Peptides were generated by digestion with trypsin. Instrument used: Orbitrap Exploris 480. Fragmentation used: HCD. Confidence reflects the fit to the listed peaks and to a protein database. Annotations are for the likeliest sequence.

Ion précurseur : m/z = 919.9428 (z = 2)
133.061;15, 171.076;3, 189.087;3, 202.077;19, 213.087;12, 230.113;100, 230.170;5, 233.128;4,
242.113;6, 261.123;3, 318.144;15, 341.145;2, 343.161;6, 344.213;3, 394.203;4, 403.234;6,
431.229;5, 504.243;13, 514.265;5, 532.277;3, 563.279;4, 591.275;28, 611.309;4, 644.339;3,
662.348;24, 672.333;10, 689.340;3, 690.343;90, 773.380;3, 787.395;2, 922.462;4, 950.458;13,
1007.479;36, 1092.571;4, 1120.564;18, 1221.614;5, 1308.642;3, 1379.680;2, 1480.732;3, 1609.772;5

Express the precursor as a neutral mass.
Take the m/z, subtract 1.00728, multiply what remains by 2, and you get 1837.871 Da.

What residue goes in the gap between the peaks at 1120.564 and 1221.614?
The distance between the peaks is 101.050, which fits the residue mass of threonine (T), 101.048.

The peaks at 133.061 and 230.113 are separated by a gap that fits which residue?
Here the gap is 97.052, a match for proline (P) with its residue mass of 97.053.

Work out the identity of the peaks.
y1 +N 133.061, y2 +P 230.113, b1 +[TMT6plex]-N 344.213, b2 +C[Carbamidomethyl] 504.243, b3 +S 591.275, b4 +V 690.343, b5 +P 787.395, b6 +Y 950.458, b7 +G 1007.479, b8 +I 1120.564, b9 +T 1221.614, b10 +S 1308.642, b11 +A 1379.680, b12 +T 1480.732, b13 +E 1609.772, y2-NH3 213.087, y3-H2O 341.145, b4-H2O 672.333, a3 563.279, a4 662.348, a6 922.462, a8 1092.571, internal TS-H2O 171.076, internal TS 189.087, internal PY-CO 233.128, internal PY 261.123, internal PYG 318.144, internal PYGI 431.229, internal PYGIT 532.277, intact tag 230.170

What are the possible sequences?
[TMT6plex]-NC[Carbamidomethyl]SVPYGITSATEPN
How sure: firm, 99%
Other contenders: none found

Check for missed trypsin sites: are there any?
Zero.

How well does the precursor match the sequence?
The calculated m/z is 919.9432, so the error is -0.5 ppm.

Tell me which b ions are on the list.
b1, b2, b3, b4, b5, b6, b7, b8, b9, b10, b11, b12 and b13.

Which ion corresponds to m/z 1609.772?
The peak at m/z 1609.772 belongs to b13, i.e. the first 13 residues (NCSVPYGITSATE), charge 1+.